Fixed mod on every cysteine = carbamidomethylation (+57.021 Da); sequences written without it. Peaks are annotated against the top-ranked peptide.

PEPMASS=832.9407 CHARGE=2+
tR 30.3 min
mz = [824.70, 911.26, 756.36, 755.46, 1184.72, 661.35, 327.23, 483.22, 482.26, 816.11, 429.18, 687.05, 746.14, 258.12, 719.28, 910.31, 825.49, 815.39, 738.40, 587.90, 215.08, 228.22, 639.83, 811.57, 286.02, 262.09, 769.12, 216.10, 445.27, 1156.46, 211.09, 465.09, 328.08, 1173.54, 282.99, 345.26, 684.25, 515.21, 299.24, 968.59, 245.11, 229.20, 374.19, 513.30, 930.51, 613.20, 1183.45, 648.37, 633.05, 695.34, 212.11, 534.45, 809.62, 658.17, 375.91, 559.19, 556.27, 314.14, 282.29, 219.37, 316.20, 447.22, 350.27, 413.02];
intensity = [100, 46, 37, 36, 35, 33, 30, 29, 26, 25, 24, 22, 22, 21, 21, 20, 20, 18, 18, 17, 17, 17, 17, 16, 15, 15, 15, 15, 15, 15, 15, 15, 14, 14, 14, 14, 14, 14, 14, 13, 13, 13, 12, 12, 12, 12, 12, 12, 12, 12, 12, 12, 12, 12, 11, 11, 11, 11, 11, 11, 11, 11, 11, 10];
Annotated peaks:
ion	m/z
y3	345.26
y4	482.26
y7	811.57
y9++	513.30
b2	228.22
b3	327.23
b7	755.46
b11	1183.45
y2-NH3	215.08
b2-NH3	211.09
b7-NH3	738.40
a3	299.24
Proposed peptide: RAVPSEDVLSEHLGR, very strong, 99%
Modifications: none | Elemental formula: C70H117N23O24 | Monoisotopic mass: 1663.8642 Da | Precursor mass error: +1.6 ppm | Matched intensity: 19% | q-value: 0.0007 | Source protein: DNA polymerase I (polA, O34996) | Position in protein: 439-453 | Organism: Bacillus subtilis

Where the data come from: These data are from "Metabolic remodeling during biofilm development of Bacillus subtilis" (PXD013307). Sample: Bacillus subtilis subsp. subtilis NCIB 3610 = ATCC 6051 = DSM 10. Recorded for this sample: strain: NCIB 3610; material: pellicle biofilm cells; time: 28 h. The peptides come from proteins digested with trypsin. Peptide fragmentation: HCD. Fragment tolerance: 0.5 m/z.